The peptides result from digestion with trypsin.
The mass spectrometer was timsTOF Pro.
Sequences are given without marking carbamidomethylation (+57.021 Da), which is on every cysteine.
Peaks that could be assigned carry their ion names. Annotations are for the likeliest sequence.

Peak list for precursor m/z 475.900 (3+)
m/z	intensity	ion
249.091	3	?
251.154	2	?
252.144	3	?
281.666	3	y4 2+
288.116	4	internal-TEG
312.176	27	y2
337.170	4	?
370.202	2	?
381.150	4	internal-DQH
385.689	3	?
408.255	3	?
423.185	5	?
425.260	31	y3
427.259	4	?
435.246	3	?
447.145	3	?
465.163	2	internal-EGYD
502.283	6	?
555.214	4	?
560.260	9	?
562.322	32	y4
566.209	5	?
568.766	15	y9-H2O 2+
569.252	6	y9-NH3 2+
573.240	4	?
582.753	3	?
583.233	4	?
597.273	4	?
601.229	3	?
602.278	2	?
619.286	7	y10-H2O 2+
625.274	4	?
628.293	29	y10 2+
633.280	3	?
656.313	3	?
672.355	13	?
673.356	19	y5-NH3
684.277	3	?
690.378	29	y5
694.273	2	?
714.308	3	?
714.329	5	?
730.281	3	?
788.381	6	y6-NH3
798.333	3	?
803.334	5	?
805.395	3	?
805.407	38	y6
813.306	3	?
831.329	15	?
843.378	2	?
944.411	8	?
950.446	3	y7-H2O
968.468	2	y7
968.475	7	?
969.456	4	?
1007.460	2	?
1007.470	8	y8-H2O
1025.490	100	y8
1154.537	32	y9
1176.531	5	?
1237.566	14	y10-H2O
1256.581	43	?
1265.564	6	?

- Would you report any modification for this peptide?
  The answer is no.

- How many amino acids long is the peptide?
  Peptide length = 12 residues.

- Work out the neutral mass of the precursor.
  It is 1424.678 Da, since (m/z − 1.00728) × 3 gives that value.

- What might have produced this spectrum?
  AVTEGYDQHLHR
Assignment confidence: 99%

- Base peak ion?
  At m/z 1025.490: y8, corresponding to the last 8 residues (GYDQHLHR), charge 1+.

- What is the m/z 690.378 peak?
  m/z: 690.378 | Ion: y5 | Description: the last 5 residues (QHLHR), charge 1+

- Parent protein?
  Aminotransferase class I family protein (CCNA_02244, A0A0H3C9C3), residues 309 to 320.

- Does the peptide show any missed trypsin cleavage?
  No missed cleavages.